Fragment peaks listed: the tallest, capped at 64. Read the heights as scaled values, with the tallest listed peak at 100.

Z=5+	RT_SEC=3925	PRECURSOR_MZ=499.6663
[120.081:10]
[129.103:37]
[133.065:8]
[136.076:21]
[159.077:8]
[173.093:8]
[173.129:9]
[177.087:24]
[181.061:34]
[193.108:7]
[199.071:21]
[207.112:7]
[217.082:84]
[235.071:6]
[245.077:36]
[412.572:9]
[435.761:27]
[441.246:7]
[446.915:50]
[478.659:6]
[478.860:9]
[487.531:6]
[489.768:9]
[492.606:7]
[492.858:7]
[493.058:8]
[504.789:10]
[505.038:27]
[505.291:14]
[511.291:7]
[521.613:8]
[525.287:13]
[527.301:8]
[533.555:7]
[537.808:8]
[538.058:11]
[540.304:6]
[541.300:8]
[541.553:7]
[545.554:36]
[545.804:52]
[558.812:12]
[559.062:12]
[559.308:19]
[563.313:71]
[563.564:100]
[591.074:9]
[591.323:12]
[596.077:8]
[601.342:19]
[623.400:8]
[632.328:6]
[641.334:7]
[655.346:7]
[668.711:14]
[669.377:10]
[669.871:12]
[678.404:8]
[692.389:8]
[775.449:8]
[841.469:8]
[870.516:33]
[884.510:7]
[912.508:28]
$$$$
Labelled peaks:
217.08 a2+
446.92 y12+++
245.08 b2+
870.52 y8+
435.76 y8++
177.09 y2+
136.08 imm(Y)
559.31 y15+++
601.34 y11++
669.87 y12++
521.61 y14+++
527.30 y10-NH3++
623.40 internal-PQRIK
159.08 y2-H2O+
492.61 y13+++
Possible sequences:
* DEAYARLISHHMTVPQRIKATG	0.90
Mods: none; Elemental formula: C108H176N34O32S; Precursor error: +1.6 ppm; Bonds covered: 8 of 21; Source protein: Transport and Golgi organization protein 11 (LOC113492732, A0A7E5VCY9); Location: 6-27

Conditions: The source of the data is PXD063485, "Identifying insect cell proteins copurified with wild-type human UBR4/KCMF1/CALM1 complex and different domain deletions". The material is from Trichoplusia ni. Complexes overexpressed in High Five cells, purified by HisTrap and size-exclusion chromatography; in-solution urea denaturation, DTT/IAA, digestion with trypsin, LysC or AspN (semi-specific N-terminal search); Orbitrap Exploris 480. The sample: strain: High Five cells; material: purified recombinant human UBR4/KCMF1/CALM1 complex with copurified insect proteins; extract: HisTrap affinity and size-exclusion purification. Protease used: Asp-N. The fragmentation method was HCD, and the measurements were made on Orbitrap Exploris 480.